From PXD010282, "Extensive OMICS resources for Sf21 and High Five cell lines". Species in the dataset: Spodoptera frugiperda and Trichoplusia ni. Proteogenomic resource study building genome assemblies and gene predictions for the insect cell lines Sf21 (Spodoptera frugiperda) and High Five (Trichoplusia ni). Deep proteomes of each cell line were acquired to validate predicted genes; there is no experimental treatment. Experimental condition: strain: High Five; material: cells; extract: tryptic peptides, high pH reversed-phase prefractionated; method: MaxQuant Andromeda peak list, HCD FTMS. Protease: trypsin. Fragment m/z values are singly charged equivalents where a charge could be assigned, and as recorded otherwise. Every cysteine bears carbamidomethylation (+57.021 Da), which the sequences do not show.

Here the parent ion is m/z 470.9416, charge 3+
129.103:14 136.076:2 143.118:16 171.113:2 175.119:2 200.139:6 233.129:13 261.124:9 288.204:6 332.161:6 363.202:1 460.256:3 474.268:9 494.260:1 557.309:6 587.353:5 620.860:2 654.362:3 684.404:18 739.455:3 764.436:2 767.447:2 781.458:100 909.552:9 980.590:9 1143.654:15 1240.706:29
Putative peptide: GIPYAKPPLGELR
Confidence in the match: 0.95
Other possibilities: none in contention
Modified residues: none; Elemental formula: C66H107N17O17; Calculated monoisotopic mass: 1409.8031 Da; Intensity explained: 94%; Neutral mass: 1409.803 Da
Fragment assignments: {"136.076": "imm(Y)", "143.118": "a2", "171.113": "b2", "175.119": "y1", "200.139": "int(AK)", "233.129": "int(PY-CO)", "261.124": "int(PY)", "288.204": "y2", "332.161": "int(PYA)", "363.202": "int(YAK)", "460.256": "int(PYAK)", "474.268": "y4", "494.260": "int(PPLGE)", "557.309": "int(PYAKP)", "587.353": "y5", "620.860": "y11 2+", "654.362": "int(PYAKPP)", "684.404": "y6", "764.436": "y7-NH3", "781.458": "y7", "909.552": "y8", "980.590": "y9", "1143.654": "y10", "1240.706": "y11"}